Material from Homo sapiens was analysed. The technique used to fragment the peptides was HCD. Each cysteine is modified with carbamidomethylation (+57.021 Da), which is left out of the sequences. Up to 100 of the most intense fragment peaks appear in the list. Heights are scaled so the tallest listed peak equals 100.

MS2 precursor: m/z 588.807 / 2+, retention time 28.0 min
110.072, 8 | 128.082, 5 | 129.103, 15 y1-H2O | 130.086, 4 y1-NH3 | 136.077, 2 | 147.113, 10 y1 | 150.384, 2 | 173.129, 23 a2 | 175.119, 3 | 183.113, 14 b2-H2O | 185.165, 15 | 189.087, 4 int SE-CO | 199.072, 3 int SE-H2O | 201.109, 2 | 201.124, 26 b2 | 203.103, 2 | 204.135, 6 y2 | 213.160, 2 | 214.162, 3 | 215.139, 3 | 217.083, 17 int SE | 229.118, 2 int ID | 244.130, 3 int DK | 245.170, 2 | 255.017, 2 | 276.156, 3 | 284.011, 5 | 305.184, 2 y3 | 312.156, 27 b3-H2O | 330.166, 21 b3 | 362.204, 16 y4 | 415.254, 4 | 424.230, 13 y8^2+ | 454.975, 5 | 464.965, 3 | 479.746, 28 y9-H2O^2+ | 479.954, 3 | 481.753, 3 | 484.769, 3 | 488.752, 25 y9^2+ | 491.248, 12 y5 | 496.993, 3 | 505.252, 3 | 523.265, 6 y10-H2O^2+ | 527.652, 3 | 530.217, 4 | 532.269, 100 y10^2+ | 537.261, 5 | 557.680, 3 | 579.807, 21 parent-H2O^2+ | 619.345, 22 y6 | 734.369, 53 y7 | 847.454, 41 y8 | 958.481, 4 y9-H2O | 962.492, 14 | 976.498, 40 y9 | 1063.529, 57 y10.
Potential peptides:
1. ISEIDKEGTGK - 99%
Modified residues: none; Share of listed intensity explained: 84%; Cleavages seen: 10 of 10; Protein match: Centrin-2 (CETN2, P41208); Protein positions: 73-83; Protein's organism: Homo sapiens; Order not fixed by the main ion series: none